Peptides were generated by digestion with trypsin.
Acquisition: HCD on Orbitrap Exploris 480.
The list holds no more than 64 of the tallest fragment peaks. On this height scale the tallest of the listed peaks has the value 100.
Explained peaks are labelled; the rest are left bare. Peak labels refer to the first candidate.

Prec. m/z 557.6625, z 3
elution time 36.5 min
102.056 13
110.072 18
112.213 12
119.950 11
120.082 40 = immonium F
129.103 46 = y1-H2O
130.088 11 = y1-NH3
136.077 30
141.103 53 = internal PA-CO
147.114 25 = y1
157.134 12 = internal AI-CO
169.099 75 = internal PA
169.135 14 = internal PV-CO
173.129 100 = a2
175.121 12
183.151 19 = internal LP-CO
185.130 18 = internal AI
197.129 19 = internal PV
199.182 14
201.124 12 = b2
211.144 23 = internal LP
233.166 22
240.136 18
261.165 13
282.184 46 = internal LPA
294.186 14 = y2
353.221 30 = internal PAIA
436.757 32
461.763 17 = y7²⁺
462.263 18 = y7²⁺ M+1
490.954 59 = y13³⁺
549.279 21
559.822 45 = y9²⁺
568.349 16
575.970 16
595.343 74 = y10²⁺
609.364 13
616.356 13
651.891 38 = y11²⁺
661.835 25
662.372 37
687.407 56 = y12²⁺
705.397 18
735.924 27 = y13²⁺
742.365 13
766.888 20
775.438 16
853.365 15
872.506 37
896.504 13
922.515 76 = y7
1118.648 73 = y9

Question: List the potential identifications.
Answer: SLPAIAPVPFRDIFK
ID confidence: 0.99